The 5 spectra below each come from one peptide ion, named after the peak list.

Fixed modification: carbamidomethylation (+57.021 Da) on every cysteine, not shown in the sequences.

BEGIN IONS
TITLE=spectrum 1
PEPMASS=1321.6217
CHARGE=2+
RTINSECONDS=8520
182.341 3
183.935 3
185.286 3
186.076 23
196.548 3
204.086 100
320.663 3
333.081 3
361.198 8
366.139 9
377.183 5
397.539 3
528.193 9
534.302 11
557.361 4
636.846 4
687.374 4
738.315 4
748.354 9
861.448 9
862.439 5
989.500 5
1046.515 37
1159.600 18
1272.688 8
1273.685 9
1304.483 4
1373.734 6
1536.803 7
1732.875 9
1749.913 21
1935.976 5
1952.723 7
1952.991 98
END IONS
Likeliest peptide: VN[Glycan:HexNAc2Hex3]YTLLGQICNLWR
Match confidence: 90%
Could also be: none close
Peaks accounted for:
  361.198 y2
  748.354 y5
  861.448 y6
  989.500 y7
  1046.515 y8
  1159.600 y9
  1272.688 y10
  636.846 y10(2+)
  1373.734 y11
  687.374 y11(2+)
  1536.803 y12
  377.183 b3
  186.076 HexNAc-H2O
  204.086 HexNAc
  366.139 HexHexNAc
  528.193 Hex2HexNAc
  1749.913 Y0
  1952.991 Y1
  1273.685 y10 isotope

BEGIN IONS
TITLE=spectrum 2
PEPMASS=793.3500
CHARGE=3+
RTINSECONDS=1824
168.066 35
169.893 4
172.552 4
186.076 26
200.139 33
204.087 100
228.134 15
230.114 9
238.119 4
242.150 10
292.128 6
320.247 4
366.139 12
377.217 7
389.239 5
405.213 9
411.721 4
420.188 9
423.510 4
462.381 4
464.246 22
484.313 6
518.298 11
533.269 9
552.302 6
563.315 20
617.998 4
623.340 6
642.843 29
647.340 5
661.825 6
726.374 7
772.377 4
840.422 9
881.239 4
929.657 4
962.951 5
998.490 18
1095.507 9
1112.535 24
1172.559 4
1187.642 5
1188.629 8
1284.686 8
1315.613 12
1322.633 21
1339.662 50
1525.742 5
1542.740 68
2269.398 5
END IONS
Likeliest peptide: NINGTNYVSTTR plus an N-glycan near 1038 Da; its composition is open
Match confidence: 90%
Could also be: none close
Peaks accounted for:
  377.217 y3
  464.246 y4
  563.315 y5
  726.374 y6
  840.422 y7
  998.490 y9
  1112.535 y10
  228.134 b2
  1095.507 y10-NH3
  200.139 a2
  168.066 HexNAc-2H2O
  186.076 HexNAc-H2O
  204.087 HexNAc
  366.139 HexHexNAc
  1339.662 Y0
  1542.740 Y1

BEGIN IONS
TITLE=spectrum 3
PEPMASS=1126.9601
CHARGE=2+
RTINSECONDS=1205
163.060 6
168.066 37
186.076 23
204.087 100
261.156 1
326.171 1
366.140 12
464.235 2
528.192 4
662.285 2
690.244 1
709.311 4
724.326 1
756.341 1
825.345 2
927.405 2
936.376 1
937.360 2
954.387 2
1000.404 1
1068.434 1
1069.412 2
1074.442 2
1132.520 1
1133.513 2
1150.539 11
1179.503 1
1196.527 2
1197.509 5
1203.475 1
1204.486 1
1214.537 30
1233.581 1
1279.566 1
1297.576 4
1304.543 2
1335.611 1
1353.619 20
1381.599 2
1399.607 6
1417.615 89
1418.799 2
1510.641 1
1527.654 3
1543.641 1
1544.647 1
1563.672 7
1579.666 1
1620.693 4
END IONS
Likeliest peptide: LTEM[Oxidation]GNYEN[Glycan:HexNAc2Hex3Fuc1]K
Match confidence: 90%
Could also be: none close
Peaks accounted for:
  261.156 y2
  724.326 y6
  1000.404 y8
  662.285 b6
  825.345 b7
  954.387 b8
  1068.434 b9
  326.171 b3-H2O
  936.376 b8-H2O
  937.360 b8-NH3
  168.066 HexNAc-2H2O
  186.076 HexNAc-H2O
  204.087 HexNAc
  366.140 HexHexNAc
  528.192 Hex2HexNAc
  709.311 Y1(2+)
  1214.537 Y0
  1417.615 Y1
  1563.672 Y1+Fuc
  1620.693 Y2

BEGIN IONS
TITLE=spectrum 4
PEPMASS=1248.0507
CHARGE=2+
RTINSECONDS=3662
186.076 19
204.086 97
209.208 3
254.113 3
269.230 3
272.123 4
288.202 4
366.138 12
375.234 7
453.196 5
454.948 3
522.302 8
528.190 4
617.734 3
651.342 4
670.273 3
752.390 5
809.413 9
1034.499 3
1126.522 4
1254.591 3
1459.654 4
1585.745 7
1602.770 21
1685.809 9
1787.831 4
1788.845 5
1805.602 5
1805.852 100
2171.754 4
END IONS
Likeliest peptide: STTYVQN[Glycan:HexNAc2Hex3]GTEFSIR
Match confidence: 90%
Could also be: none close
Peaks accounted for:
  288.202 y2
  375.234 y3
  522.302 y4
  651.342 y5
  752.390 y6
  809.413 y7
  453.196 b4
  272.123 b3-H2O
  186.076 HexNAc-H2O
  204.086 HexNAc
  366.138 HexHexNAc
  528.190 Hex2HexNAc
  1602.770 Y0
  1805.852 Y1

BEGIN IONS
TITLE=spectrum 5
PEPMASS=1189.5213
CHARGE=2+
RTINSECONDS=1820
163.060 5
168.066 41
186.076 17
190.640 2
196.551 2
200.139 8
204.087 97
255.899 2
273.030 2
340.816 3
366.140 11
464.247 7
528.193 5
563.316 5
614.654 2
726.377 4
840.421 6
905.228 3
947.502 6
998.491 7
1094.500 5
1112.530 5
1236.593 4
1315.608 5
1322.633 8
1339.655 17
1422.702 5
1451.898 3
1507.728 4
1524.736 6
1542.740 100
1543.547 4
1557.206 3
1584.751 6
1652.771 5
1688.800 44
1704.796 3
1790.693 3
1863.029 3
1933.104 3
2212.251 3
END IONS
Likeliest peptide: NIN[Glycan:HexNAc2Hex3Fuc1]GTNYVSTTR
Match confidence: 90%
Could also be: none close
Peaks accounted for:
  464.247 y4
  563.316 y5
  726.377 y6
  840.421 y7
  998.491 y9
  1112.530 y10
  200.139 a2
  168.066 HexNAc-2H2O
  186.076 HexNAc-H2O
  204.087 HexNAc
  366.140 HexHexNAc
  528.193 Hex2HexNAc
  1339.655 Y0
  1542.740 Y1
  1688.800 Y1+Fuc

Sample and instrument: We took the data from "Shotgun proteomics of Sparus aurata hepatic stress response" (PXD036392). Sample source (organism): Sparus aurata. Cleavage enzyme: trypsin. Instrument used: Q Exactive.